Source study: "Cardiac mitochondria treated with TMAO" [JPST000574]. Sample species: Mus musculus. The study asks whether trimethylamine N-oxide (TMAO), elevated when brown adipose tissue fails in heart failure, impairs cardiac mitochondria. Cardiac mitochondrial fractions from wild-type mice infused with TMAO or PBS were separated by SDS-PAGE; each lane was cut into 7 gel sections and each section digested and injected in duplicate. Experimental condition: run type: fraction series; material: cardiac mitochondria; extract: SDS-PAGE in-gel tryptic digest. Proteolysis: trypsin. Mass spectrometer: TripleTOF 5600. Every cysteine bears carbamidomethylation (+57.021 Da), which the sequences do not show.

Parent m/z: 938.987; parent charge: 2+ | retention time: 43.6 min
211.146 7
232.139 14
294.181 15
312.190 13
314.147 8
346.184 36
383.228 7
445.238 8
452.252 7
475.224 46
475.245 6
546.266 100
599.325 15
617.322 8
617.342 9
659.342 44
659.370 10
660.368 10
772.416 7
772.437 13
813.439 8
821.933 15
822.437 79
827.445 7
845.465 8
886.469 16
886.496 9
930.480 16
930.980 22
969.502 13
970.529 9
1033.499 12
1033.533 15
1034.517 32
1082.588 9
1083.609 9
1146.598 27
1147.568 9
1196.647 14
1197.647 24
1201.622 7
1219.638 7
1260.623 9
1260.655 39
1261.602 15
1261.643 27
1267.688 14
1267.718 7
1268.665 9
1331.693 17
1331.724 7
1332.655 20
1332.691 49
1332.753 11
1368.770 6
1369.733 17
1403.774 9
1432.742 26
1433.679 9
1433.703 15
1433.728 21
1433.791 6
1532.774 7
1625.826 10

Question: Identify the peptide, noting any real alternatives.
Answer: FSPLTANLM[+15.9949]NLLAENGR [very high, 99%]

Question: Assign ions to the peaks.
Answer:
ion	m/z
y2	232.139
y3	346.184
y4	475.224
y5	546.266
y6	659.342
y7	772.437
y8	886.469
y9	1033.499
y10	1146.598
y11	1260.623
y13	1432.742
y15^2	821.933
b4	445.238
b6	617.322
b12	1331.693
y9-CH4SO	969.502
y10-CH4SO	1082.588
y15-NH3	1625.826
b3-H2O	314.147
b6-H2O	599.325
b8-NH3	827.445
prec-NH3^2	930.480
internal PLT-H2O	294.181
internal PLT	312.190
internal PLTA	383.228
prec-NH3^2 13C	930.980

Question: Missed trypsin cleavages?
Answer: Missed sites: 0.

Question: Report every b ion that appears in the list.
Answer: b4, b6 and b12.